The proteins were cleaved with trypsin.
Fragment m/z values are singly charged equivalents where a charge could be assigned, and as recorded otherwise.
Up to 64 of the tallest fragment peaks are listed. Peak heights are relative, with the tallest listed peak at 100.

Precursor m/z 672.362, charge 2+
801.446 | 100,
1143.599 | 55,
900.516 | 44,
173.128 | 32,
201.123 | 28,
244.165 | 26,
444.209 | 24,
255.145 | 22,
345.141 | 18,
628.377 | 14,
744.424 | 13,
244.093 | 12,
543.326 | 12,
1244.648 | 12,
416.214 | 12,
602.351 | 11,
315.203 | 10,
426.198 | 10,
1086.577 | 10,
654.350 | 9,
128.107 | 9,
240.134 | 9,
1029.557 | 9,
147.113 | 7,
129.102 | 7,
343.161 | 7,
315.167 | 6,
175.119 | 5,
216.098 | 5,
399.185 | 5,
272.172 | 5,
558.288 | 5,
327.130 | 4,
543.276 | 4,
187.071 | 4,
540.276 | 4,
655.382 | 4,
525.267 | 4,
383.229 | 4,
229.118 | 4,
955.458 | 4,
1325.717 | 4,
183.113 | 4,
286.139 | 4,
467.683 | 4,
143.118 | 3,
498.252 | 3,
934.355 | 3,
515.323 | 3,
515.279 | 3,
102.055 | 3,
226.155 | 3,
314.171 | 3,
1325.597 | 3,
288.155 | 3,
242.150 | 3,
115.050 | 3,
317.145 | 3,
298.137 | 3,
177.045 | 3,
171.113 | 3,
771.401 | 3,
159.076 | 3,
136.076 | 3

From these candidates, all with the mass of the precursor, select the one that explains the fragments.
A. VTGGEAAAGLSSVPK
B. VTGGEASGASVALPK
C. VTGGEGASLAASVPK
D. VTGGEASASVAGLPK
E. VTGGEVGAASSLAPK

Final answer: E, VTGGEVGAASSLAPK. Per candidate, the matched b and y ions number 11 for A, 11 for B, 11 for C, 11 for D and 17 for E.

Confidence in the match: 0.99
Peak identities: 102.055 -> immonium E | 115.050 -> internal-GG | 129.102 -> y1-H2O | 147.113 -> y1 | 159.076 -> internal-TG | 173.128 -> a2 | 183.113 -> b2-H2O | 187.071 -> internal-GE | 201.123 -> b2 | 216.098 -> internal-TGG | 226.155 -> y2-H2O | 229.118 -> internal-EV | 240.134 -> b3-H2O | 244.093 -> internal-GGE | 244.165 -> y2 | 286.139 -> internal-GEV | 288.155 -> internal-SSL | 315.167 -> b4 | 315.203 -> y3 | 317.145 -> internal-AASS | 343.161 -> internal-GGEV | 345.141 -> internal-TGGE | 416.214 -> a5 | 426.198 -> b5-H2O | 444.209 -> b5 | 515.279 -> y11^2 | 515.323 -> y5 | 525.267 -> b6-H2O | 543.276 -> b6 | 602.351 -> y6 | 655.382 -> y7-H2O | 744.424 -> y8 | 801.446 -> y9 | 900.516 -> y10 | 1029.557 -> y11 | 1086.577 -> y12 | 1143.599 -> y13 | 1244.648 -> y14